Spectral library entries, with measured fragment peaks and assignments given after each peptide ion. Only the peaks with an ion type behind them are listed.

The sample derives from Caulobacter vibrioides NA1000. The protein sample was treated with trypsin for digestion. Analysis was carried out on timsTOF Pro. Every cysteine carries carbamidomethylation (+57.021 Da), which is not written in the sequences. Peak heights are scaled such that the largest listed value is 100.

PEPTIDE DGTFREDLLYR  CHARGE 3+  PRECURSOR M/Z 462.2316
```
mz 246.104 abund 5 = a3
mz 304.174 abund 4 = internal-FR
mz 321.154 abund 7 = y2-NH3
mz 338.184 abund 48 = y2
mz 401.177 abund 11 = internal-RED
mz 402.169 abund 13 = b7-H2O²⁺
mz 451.265 abund 81 = y3
mz 482.765 abund 15 = y7²⁺
mz 564.353 abund 53 = y4
mz 598.308 abund 5 = y9-NH3²⁺
mz 606.827 abund 35 = y9²⁺
mz 679.375 abund 24 = y5
mz 706.310 abund 23 = b6
mz 790.408 abund 7 = y6-H2O
mz 821.337 abund 8 = b7
mz 1111.590 abund 100 = y8
mz 1251.647 abund 24 = y10-H2O
mz 1269.660 abund 50 = y10
```
Assignment confidence: 0.99

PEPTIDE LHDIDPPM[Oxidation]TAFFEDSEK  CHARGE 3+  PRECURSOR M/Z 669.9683
```
mz 251.153 abund 13 = b2
mz 366.177 abund 15 = b3
mz 451.203 abund 24 = y7²⁺
mz 478.216 abund 25 = y4
mz 479.263 abund 13 = b4
mz 518.741 abund 42 = b9²⁺
mz 545.260 abund 16 = b10-H2O²⁺
mz 594.286 abund 84 = b5
mz 607.260 abund 38 = y5
mz 663.969 abund 31 = p-H2O³⁺
mz 691.344 abund 62 = b6
mz 699.307 abund 18 = y12-NH3²⁺
mz 754.327 abund 88 = y6
mz 901.393 abund 100 = y7
mz 972.429 abund 15 = y8
mz 1018.474 abund 53 = b9-H2O
mz 1073.493 abund 13 = y9
```
Assignment confidence: 0.99